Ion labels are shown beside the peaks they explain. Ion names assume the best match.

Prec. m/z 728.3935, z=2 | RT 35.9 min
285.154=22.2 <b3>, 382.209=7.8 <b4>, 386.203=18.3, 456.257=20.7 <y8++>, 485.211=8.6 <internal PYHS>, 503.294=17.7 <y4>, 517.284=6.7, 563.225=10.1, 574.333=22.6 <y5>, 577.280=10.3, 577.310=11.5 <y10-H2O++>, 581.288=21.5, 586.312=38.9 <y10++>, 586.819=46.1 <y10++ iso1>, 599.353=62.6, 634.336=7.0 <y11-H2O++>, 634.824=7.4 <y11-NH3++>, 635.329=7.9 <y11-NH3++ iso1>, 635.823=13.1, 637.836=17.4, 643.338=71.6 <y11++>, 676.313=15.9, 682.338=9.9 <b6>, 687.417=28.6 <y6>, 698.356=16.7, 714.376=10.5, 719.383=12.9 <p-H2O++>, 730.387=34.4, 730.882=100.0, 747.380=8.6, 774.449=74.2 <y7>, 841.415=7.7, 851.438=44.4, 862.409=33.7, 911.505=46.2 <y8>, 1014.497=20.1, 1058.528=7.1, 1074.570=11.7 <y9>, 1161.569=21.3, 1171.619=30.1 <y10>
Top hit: AVNPYHSLASQLR
Assignment confidence: near certain, 99%
Not ruled out: none in contention
Calculated mass: 1454.7630 Da; Precursor mass error: +6.5 ppm; Precursor neutral mass: 1454.772 Da

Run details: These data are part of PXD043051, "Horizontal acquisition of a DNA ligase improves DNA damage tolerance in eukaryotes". The sample is from Adineta vaga. Sample details: material: whole animal soluble protein extract. Peptides were generated by digestion with trypsin. Spectra from timsTOF Pro.